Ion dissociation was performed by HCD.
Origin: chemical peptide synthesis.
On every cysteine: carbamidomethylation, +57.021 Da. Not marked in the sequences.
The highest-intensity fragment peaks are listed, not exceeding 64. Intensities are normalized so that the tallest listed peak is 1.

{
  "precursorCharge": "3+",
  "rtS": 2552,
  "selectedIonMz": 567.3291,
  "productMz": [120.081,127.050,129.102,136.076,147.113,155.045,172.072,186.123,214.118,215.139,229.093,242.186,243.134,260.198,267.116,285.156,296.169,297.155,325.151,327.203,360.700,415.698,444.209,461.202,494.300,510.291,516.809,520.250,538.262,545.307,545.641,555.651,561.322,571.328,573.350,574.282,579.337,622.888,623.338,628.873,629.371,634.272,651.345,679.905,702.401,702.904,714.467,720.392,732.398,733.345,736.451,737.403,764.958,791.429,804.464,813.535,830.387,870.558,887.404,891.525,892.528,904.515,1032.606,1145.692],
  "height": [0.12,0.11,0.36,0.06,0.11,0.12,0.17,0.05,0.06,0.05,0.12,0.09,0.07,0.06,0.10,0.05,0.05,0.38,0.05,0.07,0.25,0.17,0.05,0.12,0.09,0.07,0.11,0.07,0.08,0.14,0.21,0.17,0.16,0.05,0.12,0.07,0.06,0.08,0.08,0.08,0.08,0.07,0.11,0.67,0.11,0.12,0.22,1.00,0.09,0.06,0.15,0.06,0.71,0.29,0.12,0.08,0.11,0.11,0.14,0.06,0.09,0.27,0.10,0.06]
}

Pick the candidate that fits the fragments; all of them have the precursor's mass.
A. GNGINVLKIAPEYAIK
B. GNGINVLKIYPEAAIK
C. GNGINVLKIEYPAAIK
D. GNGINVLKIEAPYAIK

GNGINVLKIAPEYAIK, option A.

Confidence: 0.99
Peak labels:
y1-H2O 129.102
immonium Y 136.076
y1 147.113
b2-NH3 155.045
b2 172.072
int(NV-CO) 186.123
int(NV) 214.118
b3 229.093
y2-H2O 242.186
y2 260.198
int(NGI) 285.156
b4-NH3 325.151
int(INV) 327.203
y6 2+ 360.700
int(APEY) 461.202
y4 494.300
y9 2+ 516.809
b6-NH3 538.262
p-H2O 3+ 561.322
y10 2+ 573.350
y11 2+ 622.888
y5 623.338
b7-NH3 651.345
y12 2+ 679.905
y6 720.392
y13 2+ 736.451
y14 2+ 764.958
y7 791.429
b9-NH3 892.528
y8 904.515
y9 1032.606
y10 1145.692